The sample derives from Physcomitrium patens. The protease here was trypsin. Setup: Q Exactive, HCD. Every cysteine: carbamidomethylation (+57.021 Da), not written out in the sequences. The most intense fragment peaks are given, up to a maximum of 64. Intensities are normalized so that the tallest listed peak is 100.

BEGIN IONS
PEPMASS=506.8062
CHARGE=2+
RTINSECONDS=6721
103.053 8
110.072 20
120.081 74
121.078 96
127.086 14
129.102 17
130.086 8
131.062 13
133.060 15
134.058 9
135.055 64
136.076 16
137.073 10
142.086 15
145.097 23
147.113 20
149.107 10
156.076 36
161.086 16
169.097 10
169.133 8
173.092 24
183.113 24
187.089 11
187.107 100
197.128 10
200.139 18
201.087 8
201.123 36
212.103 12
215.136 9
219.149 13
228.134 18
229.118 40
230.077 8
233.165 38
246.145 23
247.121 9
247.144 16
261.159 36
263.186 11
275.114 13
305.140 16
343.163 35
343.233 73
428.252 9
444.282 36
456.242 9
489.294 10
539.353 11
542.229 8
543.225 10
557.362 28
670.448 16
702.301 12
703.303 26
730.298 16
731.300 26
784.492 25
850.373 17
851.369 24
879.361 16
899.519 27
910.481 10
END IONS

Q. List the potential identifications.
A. {"LDNILTPVK": "99%"}

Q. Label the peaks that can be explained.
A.
* 343.233 = y3+
* 229.118 = b2+
* 201.123 = a2+
* 444.282 = y4+
* 343.163 = b3+
* 557.362 = y5+
* 899.519 = y8+
* 784.492 = y7+
* 147.113 = y1+
* 129.102 = y1-H2O+
* 670.448 = y6+
* 539.353 = y5-H2O+
* 456.242 = b4+
* 428.252 = a4+
* 130.086 = y1-NH3+

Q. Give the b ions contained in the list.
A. b2, b3 and b4.

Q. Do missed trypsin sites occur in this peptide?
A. None.